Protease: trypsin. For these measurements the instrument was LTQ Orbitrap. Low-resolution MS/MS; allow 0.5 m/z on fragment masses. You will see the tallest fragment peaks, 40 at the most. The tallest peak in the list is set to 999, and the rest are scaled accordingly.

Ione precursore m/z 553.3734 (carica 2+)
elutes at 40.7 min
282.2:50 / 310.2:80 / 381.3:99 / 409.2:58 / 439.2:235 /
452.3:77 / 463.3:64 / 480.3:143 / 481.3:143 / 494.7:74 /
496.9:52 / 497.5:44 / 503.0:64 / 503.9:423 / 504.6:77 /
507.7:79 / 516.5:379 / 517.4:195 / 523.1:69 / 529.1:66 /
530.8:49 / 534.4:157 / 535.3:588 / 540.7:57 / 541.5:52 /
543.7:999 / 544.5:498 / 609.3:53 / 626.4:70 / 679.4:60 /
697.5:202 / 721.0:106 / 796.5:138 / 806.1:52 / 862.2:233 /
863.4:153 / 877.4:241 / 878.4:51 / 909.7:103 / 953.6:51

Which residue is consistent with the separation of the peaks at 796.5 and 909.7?
Here the gap is 113.2, a match for leucine or isoleucine (L/I) with its residue mass of 113.1.

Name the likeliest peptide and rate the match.
VPLVAEK[Label:13C(6)]PLK[Label:13C(6)] (confidence 99%)

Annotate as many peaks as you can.
544.5,parent-H2O++
503.9,y(9)++
697.5,y(6)+
480.3,b(5)+
796.5,y(7)+
909.7,y(8)+
381.3,a(4)+
310.2,b(3)+
452.3,a(5)+
626.4,y(5)+
463.3,b(5)-NH3+
679.4,y(6)-H2O+
409.2,b(4)+
609.3,b(6)+
953.6,b(9)+
282.2,a(3)+
497.5,y(4)+